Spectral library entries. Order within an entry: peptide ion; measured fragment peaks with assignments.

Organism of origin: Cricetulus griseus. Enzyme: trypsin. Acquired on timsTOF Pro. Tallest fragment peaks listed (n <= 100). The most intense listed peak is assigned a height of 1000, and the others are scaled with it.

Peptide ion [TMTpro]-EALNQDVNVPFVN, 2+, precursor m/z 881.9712
101.07 (49) (Q immonium)
120.08 (423) (F immonium)
136.07 (406)
141.10 (52)
147.04 (31)
159.09 (65)
169.11 (92)
171.07 (54)
173.11 (32)
181.07 (78)
191.11 (37)
197.12 (39)
217.13 (163)
219.15 (82)
230.17 (40)
232.13 (60) (y2)
245.13 (109)
247.14 (49)
249.17 (46)
253.24 (710)
255.25 (908)
257.25 (961)
261.27 (1000)
263.28 (955)
265.28 (904)
277.12 (49)
295.14 (33)
309.18 (63)
320.16 (33)
329.15 (41) (internal DVN)
333.19 (34)
341.11 (43)
344.19 (109)
365.18 (48)
371.23 (69)
434.26 (40) (b1)
451.32 (84)
452.76 (44)
455.19 (29)
459.23 (50) (y4-NH3)
474.76 (28)
475.32 (31)
476.25 (635) (y4)
478.25 (39)
484.25 (44)
488.26 (163)
505.30 (97) (b2)
508.28 (48)
537.79 (57)
538.35 (300)
542.25 (27)
546.36 (29)
563.29 (37)
564.40 (29)
574.39 (87)
607.82 (52)
618.38 (292) (b3)
621.24 (31)
636.34 (65)
643.86 (39)
644.85 (86)
651.43 (221)
689.43 (96)
732.42 (171) (b4)
733.42 (42)
780.48 (151)
789.48 (31)
808.45 (41)
813.51 (33)
817.47 (102)
852.47 (27)
860.48 (143) (b5)
887.51 (32)
903.48 (89)
927.54 (116)
934.54 (37)
958.44 (39)
975.51 (281) (b6)
998.58 (47)
1003.55 (32)
1032.55 (121)
1047.58 (43)
1074.57 (185) (b7)
1143.59 (67)
1160.62 (302) (a8)
1170.58 (28)
1188.62 (306) (b8)
1209.52 (48)
1231.66 (554)
1252.65 (50)
1269.73 (70)
1287.68 (772) (b9)
1342.80 (38)
1394.72 (58)
1582.80 (43)
1602.86 (29)
1651.82 (220)
1760.98 (338)
1763.95 (371)
1967.99 (34)
Confidence in the match: firm, 99%